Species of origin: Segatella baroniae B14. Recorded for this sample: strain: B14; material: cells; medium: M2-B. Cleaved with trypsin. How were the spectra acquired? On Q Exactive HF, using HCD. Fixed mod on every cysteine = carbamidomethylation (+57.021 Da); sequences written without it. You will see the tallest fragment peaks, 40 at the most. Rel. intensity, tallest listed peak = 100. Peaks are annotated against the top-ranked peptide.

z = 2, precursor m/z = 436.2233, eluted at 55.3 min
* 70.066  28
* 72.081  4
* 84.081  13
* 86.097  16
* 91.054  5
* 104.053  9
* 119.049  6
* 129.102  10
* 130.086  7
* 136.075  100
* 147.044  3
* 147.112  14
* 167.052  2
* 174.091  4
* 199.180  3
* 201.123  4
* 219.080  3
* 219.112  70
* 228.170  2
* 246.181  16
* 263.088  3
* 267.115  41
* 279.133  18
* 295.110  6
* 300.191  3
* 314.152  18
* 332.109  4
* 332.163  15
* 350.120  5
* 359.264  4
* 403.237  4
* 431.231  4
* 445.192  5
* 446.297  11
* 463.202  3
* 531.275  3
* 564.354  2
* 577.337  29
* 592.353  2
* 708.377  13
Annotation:
mz,ion
136.075,Y immonium
267.115,a2
577.337,y5
314.152,int(MSL-H2O)
246.181,y2
86.097,L/I immonium
332.163,int(MSL)
147.112,y1
708.377,y6
84.081,K-NH3 immonium
446.297,y4
129.102,y1-H2O
104.053,M immonium
130.086,y1-NH3
295.110,b2
350.120,int(MMS)
359.264,y3
431.231,int(MSLV)
332.109,int(MMS-H2O)
201.123,int(SL)
72.081,V immonium
263.088,int(MM)
219.080,int(MS)
300.191,int(SLV)
463.202,int(MMSL)
228.170,y2-H2O
Best hit: YMMSLVK
How sure: firm
Could also be: none
PTMs: none | Chemical formula: C39H66N8O10S2 | Monoisotopic mass: 870.4343 Da | Error: -2.6 ppm | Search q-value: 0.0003 | Protein's organism: Segatella baroniae | Stretches of unproven order: none